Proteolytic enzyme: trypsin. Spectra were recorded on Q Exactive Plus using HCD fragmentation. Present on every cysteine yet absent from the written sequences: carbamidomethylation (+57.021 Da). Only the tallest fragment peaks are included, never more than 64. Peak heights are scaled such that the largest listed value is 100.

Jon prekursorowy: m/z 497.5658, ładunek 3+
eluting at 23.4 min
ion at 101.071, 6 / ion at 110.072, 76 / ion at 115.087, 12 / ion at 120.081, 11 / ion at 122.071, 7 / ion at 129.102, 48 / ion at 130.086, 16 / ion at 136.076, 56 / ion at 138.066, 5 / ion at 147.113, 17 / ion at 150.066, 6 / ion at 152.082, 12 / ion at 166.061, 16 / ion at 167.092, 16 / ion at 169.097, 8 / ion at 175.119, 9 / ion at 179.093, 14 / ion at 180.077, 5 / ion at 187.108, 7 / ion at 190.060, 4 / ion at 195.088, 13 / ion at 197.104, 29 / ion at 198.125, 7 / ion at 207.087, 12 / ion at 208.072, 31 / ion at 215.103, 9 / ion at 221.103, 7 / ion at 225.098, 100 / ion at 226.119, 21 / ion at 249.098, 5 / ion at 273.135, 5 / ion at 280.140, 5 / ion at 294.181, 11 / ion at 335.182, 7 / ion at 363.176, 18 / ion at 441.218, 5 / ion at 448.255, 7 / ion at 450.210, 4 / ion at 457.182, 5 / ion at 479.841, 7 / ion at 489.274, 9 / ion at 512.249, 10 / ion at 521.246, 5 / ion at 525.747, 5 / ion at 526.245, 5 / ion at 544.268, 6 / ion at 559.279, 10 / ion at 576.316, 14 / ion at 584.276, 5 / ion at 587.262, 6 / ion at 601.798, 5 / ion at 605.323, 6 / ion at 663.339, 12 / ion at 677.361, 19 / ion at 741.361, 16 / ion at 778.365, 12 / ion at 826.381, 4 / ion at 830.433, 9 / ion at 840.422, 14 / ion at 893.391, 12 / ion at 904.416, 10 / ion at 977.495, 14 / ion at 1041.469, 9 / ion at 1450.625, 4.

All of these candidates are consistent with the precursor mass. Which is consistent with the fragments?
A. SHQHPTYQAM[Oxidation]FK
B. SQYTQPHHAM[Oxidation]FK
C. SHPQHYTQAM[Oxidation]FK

(C)
A count of matched b and y ions gives 8 for A, 5 for B and 12 for C.

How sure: 99%
Fragment assignments: imm Q = 101.071, imm H = 110.072, imm F = 120.081, y1-18 = 129.102, y1-17 = 130.086, imm Y = 136.076, y1 = 147.113, a2 = 197.104, PQ-28 internal = 198.125, b2-18 = 207.087, b2 = 225.098, PQ internal = 226.119, y2 = 294.181, HPQ internal = 363.176, y3 = 441.218, y4-64 = 448.255, b4 = 450.210, y4 = 512.249, y8^2+ = 521.246, b9^2+ = 525.747, PQHY internal = 526.245, y5-64 = 576.316, b5 = 587.262, y6-64 = 677.361, y6 = 741.361, y7-64 = 840.422, y7 = 904.416, y8 = 1041.469